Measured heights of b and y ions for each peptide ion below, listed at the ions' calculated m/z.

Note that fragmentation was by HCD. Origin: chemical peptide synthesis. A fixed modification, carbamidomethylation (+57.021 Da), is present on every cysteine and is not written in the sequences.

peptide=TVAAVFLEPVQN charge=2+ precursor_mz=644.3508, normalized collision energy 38
133.061 88 y(1)
201.123 86 b(2)
261.119 100 y(2)
272.160 99 b(3)
343.198 93 b(4)
360.188 10 y(3)
442.266 23 b(5)
457.241 93 y(4)
589.334 13 b(6)
702.419 4 b(7)
831.461 4 b(8)

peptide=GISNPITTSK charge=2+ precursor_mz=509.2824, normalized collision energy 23
147.113 3 y(1)
171.113 33 b(2)
234.145 3 y(2)
258.145 9 b(3)
323.692 11 y(6)++
335.193 5 y(3)
372.188 7 b(4)
380.714 4 y(7)++
424.230 16 y(8)++
436.240 11 y(4)
469.241 1 b(5)
480.772 2 y(9)++
549.324 4 y(5)
582.325 2 b(6)
646.377 77 y(6)
683.372 1 b(7)
760.420 20 y(7)
847.452 100 y(8)
871.452 1 b(9)

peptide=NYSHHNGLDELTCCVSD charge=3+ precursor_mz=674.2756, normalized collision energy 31
134.045 32 y(1)
221.077 100 y(2)
278.114 6 b(2)
365.146 3 b(3)
405.668 3 b(7)++
462.210 3 b(8)++
502.204 3 b(4)
519.723 22 b(9)++
584.244 86 b(10)++
639.263 8 b(5)
640.786 69 b(11)++
691.310 34 b(12)++
753.306 7 b(6)
771.326 12 b(13)++
810.328 3 b(7)
851.341 10 b(14)++
923.412 8 b(8)
1038.439 15 b(9)
1167.481 14 b(10)
1280.565 13 b(11)
1381.613 4 b(12)

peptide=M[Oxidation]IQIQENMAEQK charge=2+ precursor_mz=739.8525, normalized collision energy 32
147.113 14 y(1)
261.127 44 b(2)
275.171 22 y(2)
389.185 100 b(3)
404.214 17 y(3)
475.251 32 y(4)
489.221 1 y(8)++
502.269 12 b(4)
606.292 16 y(5)
609.793 1 y(10)++
630.328 3 b(5)
720.334 27 y(6)
759.371 2 b(6)
849.377 34 y(7)
873.413 2 b(7)
977.436 43 y(8)
1004.454 2 b(8)
1090.520 48 y(9)
1218.578 29 y(10)
1331.662 3 y(11)

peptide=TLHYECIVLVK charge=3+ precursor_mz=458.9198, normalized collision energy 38
147.113 100 y(1)
215.139 7 b(2)
246.181 88 y(2)
322.656 6 b(5)++
352.198 92 b(3)
359.265 57 y(3)
402.671 7 b(6)++
458.334 62 y(4)
515.261 26 b(4)
571.418 11 y(5)
580.810 3 y(9)++
644.304 48 b(5)
804.334 29 b(6)
917.419 7 b(7)

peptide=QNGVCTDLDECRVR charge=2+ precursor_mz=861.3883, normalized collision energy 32
175.119 66 y(1)
243.109 11 b(2)
274.187 7 y(2)
300.130 12 b(3)
399.199 11 b(4)
474.240 66 y(7)++
582.277 8 y(9)++
590.319 34 y(4)
711.827 7 y(11)++
719.362 100 y(5)
740.338 32 y(12)++
774.333 9 b(13)++
775.304 22 b(7)
797.359 12 y(13)++
947.473 60 y(7)
1003.415 6 b(9)

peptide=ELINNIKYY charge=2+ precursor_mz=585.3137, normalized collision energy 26
182.081 72 y(1)
243.134 67 b(2)
345.145 56 y(2)
356.218 9 b(3)
407.708 8 y(6)++
464.250 20 y(7)++
470.261 9 b(4)
473.239 55 y(3)
584.304 8 b(5)
586.324 21 y(4)
697.388 17 b(6)
700.366 28 y(5)
814.409 100 y(6)
927.493 61 y(7)
988.546 18 b(8)
1040.578 3 y(8)

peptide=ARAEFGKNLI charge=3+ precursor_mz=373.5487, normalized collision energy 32
132.102 51 y(1)
214.616 2 b(4)++
228.146 29 b(2)
245.186 3 y(2)
299.183 20 b(3)
359.229 1 y(3)
380.709 8 b(7)++
428.225 100 b(4)
437.730 62 b(8)++
446.250 8 y(8)++
487.324 4 y(4)
494.272 17 b(9)++
544.345 13 y(5)
575.294 17 b(5)
632.315 48 b(6)
691.414 1 y(6)
760.410 62 b(7)
874.453 8 b(8)

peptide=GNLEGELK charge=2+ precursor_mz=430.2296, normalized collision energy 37
147.113 64 y(1)
172.072 83 b(2)
260.197 100 y(2)
285.156 6 b(3)
344.697 1 y(6)++
389.239 5 y(3)
414.198 1 b(4)
446.261 84 y(4)
575.304 39 y(5)
688.388 17 y(6)

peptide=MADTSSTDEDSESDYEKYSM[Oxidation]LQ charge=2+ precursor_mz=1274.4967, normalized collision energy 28
147.076 56 y(1)
203.085 42 b(2)
260.160 100 y(2)
318.112 76 b(3)
407.196 29 y(3)
419.159 70 b(4)
494.228 31 y(4)
506.192 38 b(5)
593.224 13 b(6)
657.291 20 y(5)
694.271 12 b(7)
785.386 93 y(6)
809.298 30 b(8)
914.429 36 y(7)
938.341 18 b(9)
1053.368 26 b(10)
1071.402 6 b(19)++
1077.492 41 y(8)
1140.400 7 b(11)
1192.519 24 y(9)
1279.551 44 y(10)
1408.594 17 y(11)
1471.501 6 b(14)
1495.626 26 y(12)
1610.653 25 y(13)
1739.695 11 y(14)
1763.607 4 b(16)
1854.722 9 y(15)
1891.702 6 b(17)
1955.770 10 y(16)

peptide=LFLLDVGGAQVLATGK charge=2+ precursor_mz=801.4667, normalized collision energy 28
147.113 7 y(1)
204.134 12 y(2)
261.160 87 b(2)
305.182 16 y(3)
374.244 50 b(3)
376.219 11 y(4)
487.328 8 b(4)
489.303 6 y(5)
602.355 18 b(5)
671.390 5 y(14)++
701.423 6 b(6)
716.430 11 y(7)
844.489 26 y(9)
901.510 100 y(10)
1000.579 36 y(11)
1115.605 69 y(12)
1228.690 31 y(13)
1341.774 11 y(14)

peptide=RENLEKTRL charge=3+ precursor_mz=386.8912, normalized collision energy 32
132.102 2 y(1)
259.176 2 y(4)++
286.151 16 b(2)
288.203 6 y(2)
380.240 1 y(6)++
389.251 43 y(3)
400.194 100 b(3)
513.278 38 b(4)
514.286 11 b(8)++
517.346 63 y(4)
642.321 13 b(5)
646.388 30 y(5)
759.472 1 y(6)

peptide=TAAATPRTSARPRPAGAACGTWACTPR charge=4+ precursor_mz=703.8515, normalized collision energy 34
173.092 50 b(2)
175.119 17 y(1)
244.129 21 b(3)
267.129 6 y(4)++
272.172 19 y(2)
315.166 6 b(4)
373.219 19 y(3)
395.687 7 y(6)++
502.615 4 b(15)+++
533.250 60 y(4)
542.797 19 b(11)++
568.980 8 b(18)+++
604.287 100 y(5)
622.323 26 b(19)+++
641.331 29 b(20)+++
675.013 50 b(21)+++
737.040 38 b(22)+++
760.719 22 b(23)+++
790.366 66 y(6)
799.731 11 y(22)+++
814.062 10 b(24)+++
833.413 18 y(23)+++
847.745 7 b(25)+++
852.966 8 b(18)++
857.092 14 y(24)+++
857.448 15 b(9)
864.906 16 y(16)++
880.771 41 y(25)+++
891.414 19 y(7)
904.450 15 y(26)+++
948.436 29 y(8)
961.492 14 b(20)++

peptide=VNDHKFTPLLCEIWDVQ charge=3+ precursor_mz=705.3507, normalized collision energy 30
147.076 100 y(1)
214.119 1 b(2)
246.145 17 y(2)
329.146 2 b(3)
361.172 1 y(3)
466.204 4 b(4)
470.238 1 b(8)++
526.780 3 b(9)++
547.251 2 y(4)
583.322 7 b(10)++
594.299 5 b(5)
660.335 1 y(5)
663.337 8 b(11)++
727.858 41 b(12)++
741.368 5 b(6)
784.401 19 b(13)++
842.416 11 b(7)
877.440 3 b(14)++
934.954 19 b(15)++
939.468 1 b(8)
984.488 3 b(16)++
1052.552 6 b(9)
1165.636 9 b(10)
1325.667 2 b(11)
1454.710 3 b(12)
1567.794 2 b(13)